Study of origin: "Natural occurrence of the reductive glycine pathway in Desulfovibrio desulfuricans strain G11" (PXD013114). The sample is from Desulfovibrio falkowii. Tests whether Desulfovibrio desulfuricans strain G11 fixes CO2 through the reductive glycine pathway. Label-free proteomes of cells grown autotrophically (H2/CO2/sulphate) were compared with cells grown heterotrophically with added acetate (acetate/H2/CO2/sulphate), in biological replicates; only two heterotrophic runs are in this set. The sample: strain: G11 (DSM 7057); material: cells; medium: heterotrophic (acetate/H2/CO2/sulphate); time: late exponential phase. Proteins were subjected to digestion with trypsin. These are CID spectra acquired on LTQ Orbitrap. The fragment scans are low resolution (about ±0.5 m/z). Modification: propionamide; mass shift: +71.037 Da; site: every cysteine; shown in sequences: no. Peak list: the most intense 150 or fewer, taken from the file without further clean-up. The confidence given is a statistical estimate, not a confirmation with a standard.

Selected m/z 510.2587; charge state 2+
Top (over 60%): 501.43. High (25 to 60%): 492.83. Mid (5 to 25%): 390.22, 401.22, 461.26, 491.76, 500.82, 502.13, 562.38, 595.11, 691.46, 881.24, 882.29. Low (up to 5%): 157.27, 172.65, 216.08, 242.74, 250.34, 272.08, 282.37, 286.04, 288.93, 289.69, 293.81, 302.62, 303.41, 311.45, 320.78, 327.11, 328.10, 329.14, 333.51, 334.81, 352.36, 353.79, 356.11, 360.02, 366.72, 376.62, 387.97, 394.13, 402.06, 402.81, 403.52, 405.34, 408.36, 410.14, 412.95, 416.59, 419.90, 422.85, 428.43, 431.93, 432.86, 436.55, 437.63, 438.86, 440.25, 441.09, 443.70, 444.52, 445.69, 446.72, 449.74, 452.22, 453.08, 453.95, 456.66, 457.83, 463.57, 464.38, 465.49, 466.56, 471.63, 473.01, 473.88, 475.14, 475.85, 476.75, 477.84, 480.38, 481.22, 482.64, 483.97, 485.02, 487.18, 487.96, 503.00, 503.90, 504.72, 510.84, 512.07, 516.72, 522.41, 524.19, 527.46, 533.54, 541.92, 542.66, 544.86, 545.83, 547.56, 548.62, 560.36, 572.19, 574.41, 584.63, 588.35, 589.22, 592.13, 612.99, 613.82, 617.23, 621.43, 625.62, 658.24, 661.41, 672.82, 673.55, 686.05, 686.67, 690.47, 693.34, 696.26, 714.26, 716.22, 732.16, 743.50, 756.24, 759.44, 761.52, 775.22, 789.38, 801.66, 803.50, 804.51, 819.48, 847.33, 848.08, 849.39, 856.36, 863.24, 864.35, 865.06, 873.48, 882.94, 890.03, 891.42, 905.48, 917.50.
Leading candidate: QSLETATNR (confidence 99%)
Modified residues: none | Bond coverage: 6 of 8 | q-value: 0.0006 | Source protein: ABC transporter substrate-binding protein (Defa_21510, A0ABQ0EA52) | Organism: Desulfovibrio falkowii | Residues the ladder does not order: T7-R9
Annotated peaks:
216.08	b2
390.22	y3
440.25	b4-H2O
441.09	b4-NH3
461.26	y4
501.43	precursor-H2O^2
562.38	y5
691.46	y6
714.26	b7-NH3
891.42	y8